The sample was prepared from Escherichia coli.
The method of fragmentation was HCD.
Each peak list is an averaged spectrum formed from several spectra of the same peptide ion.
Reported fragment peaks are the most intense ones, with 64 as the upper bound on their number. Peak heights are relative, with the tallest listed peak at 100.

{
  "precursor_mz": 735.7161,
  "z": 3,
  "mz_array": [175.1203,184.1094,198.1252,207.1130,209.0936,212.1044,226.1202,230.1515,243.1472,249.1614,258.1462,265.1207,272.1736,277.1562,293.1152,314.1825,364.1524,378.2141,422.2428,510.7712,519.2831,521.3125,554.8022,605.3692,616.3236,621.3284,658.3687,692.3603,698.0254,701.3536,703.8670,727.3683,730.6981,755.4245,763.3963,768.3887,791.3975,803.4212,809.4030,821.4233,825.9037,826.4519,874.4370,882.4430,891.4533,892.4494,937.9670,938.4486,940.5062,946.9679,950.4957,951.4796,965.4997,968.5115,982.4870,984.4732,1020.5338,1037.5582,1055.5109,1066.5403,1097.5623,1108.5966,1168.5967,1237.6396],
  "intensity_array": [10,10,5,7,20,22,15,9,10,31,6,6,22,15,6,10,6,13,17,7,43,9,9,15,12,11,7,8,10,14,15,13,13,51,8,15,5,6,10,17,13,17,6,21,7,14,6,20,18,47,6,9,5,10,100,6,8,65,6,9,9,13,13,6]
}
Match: IYTKDISFEAPNAPHVFQK (secure)
Theoretical neutral mass: 2204.1266 Da
Share of listed intensity explained: 46%
Backbone bonds with an ion: 11 of 18
From protein: Protein-export protein SecB (secB, P0AG86)
Position in protein: 16-34
Species: Escherichia coli
What each peak is:
mz,ion
184.1094,int. PN-CO
212.1044,int. PN
230.1515,int. TK
249.1614,a_2
258.1462,y_2-NH3
265.1207,int. YT
277.1562,b_2
364.1524,int. SFE
422.2428,y_3
510.7712,y_9-NH3(2+)
519.2831,y_9(2+)
521.3125,y_4
554.8022,y_10(2+)
616.3236,int. PNAPHV
621.3284,b_5
658.3687,y_5
698.0254,y_18(3+)
727.3683,y_13-H2O(2+)
755.4245,y_6
940.5062,y_8
950.4957,b_8-H2O
951.4796,b_8-NH3
968.5115,b_8
1020.5338,y_9-NH3
1037.5582,y_9
1097.5623,b_9
1108.5966,y_10
1168.5967,b_10
1237.6396,y_11